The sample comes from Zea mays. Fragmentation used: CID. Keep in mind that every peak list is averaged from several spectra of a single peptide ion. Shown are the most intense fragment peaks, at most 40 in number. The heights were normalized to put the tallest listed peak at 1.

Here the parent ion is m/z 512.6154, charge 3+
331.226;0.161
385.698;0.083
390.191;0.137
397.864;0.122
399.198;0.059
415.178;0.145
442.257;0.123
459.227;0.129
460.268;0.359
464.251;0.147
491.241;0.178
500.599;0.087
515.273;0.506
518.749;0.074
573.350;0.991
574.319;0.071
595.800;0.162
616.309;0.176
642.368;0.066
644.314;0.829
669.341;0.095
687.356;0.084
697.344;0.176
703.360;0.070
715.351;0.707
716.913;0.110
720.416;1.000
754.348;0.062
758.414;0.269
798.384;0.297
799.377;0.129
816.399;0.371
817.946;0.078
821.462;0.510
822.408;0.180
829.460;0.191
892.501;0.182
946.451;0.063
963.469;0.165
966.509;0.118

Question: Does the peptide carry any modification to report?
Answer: Modifications to report: none.

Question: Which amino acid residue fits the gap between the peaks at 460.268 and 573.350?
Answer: The distance between the peaks is 113.082, which fits the residue mass of leucine or isoleucine (L/I), 113.084.

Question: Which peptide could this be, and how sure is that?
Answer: KTVGEEATFLEIAK, almost certain

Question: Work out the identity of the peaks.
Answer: 720.416 is y6, 573.350 is y5, 644.314 is b6, 715.351 is b7, 821.462 is y7, 515.273 is b5, 816.399 is b8, 460.268 is y4, 798.384 is b8-18, 892.501 is y8, 491.241 is int TFLE, 697.344 is b7-18, 963.469 is b9, 331.226 is y3, 415.178 is int VGEE, 390.191 is int FLE, 799.377 is b8-18 isotope, 442.257 is y4-18, 687.356 is a7

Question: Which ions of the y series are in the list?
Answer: y3, y4, y5, y6, y7 and y8.

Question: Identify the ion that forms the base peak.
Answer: m/z 720.416 is labelled y6, which refers to the last 6 residues (FLEIAK), charge 1+.

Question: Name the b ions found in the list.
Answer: b5, b6, b7, b8 and b9.

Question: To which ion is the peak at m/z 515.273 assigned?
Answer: You are looking at b5 at m/z 515.273, which corresponds to the first 5 residues (KTVGE), charge 1+.